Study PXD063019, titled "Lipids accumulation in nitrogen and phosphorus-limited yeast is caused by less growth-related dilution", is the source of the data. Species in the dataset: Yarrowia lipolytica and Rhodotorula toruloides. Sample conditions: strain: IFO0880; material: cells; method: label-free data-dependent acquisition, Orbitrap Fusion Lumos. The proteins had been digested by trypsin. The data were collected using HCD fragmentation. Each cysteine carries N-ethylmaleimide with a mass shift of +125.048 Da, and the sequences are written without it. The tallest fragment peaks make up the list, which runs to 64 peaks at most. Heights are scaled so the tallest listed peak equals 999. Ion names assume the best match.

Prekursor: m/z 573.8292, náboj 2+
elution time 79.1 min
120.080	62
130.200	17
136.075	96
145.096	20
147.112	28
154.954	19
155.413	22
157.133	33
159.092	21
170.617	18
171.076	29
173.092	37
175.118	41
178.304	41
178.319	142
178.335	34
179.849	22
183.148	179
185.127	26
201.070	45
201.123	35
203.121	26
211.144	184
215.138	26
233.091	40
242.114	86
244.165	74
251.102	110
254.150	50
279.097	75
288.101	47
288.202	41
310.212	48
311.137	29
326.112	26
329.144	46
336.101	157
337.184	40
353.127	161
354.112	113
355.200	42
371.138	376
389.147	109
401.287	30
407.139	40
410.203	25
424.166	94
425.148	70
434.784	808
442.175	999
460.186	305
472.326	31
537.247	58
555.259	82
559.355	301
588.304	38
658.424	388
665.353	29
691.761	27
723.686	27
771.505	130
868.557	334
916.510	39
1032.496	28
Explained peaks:
175.118 → y_1 +R
288.202 → y_2 +L
401.287 → y_3 +L
472.326 → y_4 +A
559.355 → y_5 +S
658.424 → y_6 +V
771.505 → y_7 +L
868.557 → y_8 +P
434.784 → y_8(2+)
279.097 → b_2 +YD
588.304 → b_5 +PLV
251.102 → a_2
310.212 → internal PLV
136.075 → immonium Y
Match: YDPLVSALLR - 0.99
Mods: none
Error: -0.5 ppm
Share of listed intensity explained: 37%
Bond coverage: 8 of 9
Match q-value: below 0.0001
Neutral mass: 1145.644 Da